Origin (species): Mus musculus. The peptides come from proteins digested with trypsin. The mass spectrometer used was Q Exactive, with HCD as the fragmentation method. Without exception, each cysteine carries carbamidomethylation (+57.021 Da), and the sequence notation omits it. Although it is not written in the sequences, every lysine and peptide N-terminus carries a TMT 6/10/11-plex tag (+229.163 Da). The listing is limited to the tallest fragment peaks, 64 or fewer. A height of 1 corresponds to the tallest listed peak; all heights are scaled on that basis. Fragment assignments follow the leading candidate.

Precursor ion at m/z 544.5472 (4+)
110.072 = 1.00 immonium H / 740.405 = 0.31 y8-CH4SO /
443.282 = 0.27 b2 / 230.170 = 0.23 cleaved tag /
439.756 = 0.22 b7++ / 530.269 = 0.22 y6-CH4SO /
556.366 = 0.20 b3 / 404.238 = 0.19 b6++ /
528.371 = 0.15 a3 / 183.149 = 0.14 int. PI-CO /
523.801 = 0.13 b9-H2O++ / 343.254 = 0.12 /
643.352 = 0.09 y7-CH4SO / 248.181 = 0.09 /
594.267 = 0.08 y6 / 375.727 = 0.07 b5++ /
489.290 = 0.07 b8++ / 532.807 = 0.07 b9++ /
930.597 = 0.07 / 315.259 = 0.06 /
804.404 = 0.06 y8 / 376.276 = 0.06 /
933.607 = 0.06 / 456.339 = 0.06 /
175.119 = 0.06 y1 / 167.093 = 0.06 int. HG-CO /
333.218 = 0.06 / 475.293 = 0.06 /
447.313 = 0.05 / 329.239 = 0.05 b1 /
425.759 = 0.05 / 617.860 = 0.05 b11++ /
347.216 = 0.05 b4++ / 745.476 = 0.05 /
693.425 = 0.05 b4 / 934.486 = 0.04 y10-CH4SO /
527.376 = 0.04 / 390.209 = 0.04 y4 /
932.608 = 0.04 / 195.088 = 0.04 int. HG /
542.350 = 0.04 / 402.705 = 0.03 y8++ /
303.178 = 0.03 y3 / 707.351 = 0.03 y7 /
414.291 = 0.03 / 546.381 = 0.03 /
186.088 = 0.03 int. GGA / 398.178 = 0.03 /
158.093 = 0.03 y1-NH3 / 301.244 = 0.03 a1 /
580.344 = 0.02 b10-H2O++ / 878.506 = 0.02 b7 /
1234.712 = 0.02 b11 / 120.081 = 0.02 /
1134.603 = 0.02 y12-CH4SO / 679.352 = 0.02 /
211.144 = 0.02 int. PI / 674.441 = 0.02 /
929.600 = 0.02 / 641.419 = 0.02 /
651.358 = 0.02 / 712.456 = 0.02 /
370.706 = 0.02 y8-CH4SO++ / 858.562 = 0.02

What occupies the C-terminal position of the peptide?
R = arginine.

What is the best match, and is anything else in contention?
VNIHGGAVSLGHPIGM(+15.99)SGAR
How sure: 0.99